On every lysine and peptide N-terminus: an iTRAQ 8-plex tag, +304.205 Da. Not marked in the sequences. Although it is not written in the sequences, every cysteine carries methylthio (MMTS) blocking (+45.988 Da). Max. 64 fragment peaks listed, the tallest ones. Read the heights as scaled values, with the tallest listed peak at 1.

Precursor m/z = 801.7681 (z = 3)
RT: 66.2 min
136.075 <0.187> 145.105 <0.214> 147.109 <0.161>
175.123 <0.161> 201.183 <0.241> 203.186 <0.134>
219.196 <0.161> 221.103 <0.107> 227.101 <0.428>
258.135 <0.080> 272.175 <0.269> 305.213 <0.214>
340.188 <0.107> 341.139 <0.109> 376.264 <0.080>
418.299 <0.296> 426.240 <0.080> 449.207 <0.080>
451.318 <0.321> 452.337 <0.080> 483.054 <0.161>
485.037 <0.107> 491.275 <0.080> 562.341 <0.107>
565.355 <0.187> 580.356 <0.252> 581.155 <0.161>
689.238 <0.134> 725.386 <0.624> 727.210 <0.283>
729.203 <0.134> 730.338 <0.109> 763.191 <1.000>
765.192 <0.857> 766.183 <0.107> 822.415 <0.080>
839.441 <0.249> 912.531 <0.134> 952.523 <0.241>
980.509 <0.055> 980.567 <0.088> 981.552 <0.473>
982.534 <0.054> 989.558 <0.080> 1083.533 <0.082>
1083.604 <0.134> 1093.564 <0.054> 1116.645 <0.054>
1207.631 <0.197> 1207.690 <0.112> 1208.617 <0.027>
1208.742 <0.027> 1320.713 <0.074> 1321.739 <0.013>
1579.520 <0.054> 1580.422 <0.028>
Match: LFSTLDPELMLNPENLPR, 0.99
PTMs: only the fixed ones; Monoisotopic mass: 2402.2822 Da; Mass error: +0.1 ppm; Intensity explained: 30%; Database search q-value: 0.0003; Protein's organism: Homo sapiens; Measured neutral mass: 2402.282 Da; Stretches of unproven order: S3-D6, P7-E8, P13-L16, P17-R18
Peak assignments:
136.075 <0.187> [n/a] 145.105 <0.214> [n/a] 147.109 <0.161> [n/a]
175.123 <0.161> [n/a] 201.183 <0.241> [n/a] 203.186 <0.134> [n/a]
219.196 <0.161> [n/a] 221.103 <0.107> [n/a] 227.101 <0.428> [n/a]
258.135 <0.080> [n/a] 272.175 <0.269> [y2] 305.213 <0.214> [cleaved tag]
340.188 <0.107> [internal PEL] 341.139 <0.109> [n/a] 376.264 <0.080> [n/a]
418.299 <0.296> [b1] 426.240 <0.080> [n/a] 449.207 <0.080> [n/a]
451.318 <0.321> [n/a] 452.337 <0.080> [n/a] 483.054 <0.161> [n/a]
485.037 <0.107> [n/a] 491.275 <0.080> [n/a] 562.341 <0.107> [n/a]
565.355 <0.187> [b2] 580.356 <0.252> [n/a] 581.155 <0.161> [n/a]
689.238 <0.134> [n/a] 725.386 <0.624> [y6] 727.210 <0.283> [n/a]
729.203 <0.134> [n/a] 730.338 <0.109> [n/a] 763.191 <1.000> [n/a]
765.192 <0.857> [n/a] 766.183 <0.107> [n/a] 822.415 <0.080> [y7-NH3]
839.441 <0.249> [y7] 912.531 <0.134> [n/a] 952.523 <0.241> [y8]
980.509 <0.055> [n/a] 980.567 <0.088> [n/a] 981.552 <0.473> [b6]
982.534 <0.054> [n/a] 989.558 <0.080> [n/a] 1083.533 <0.082> [n/a]
1083.604 <0.134> [n/a] 1093.564 <0.054> [n/a] 1116.645 <0.054> [n/a]
1207.631 <0.197> [b8] 1207.690 <0.112> [n/a] 1208.617 <0.027> [n/a]
1208.742 <0.027> [n/a] 1320.713 <0.074> [b9] 1321.739 <0.013> [n/a]
1579.520 <0.054> [n/a] 1580.422 <0.028> [n/a]

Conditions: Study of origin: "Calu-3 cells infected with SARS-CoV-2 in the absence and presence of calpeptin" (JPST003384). Sample species: Homo sapiens. Recorded for this sample: strain: Calu-3; material: cells. Digest: trypsin. Analysis was carried out on TripleTOF 5600.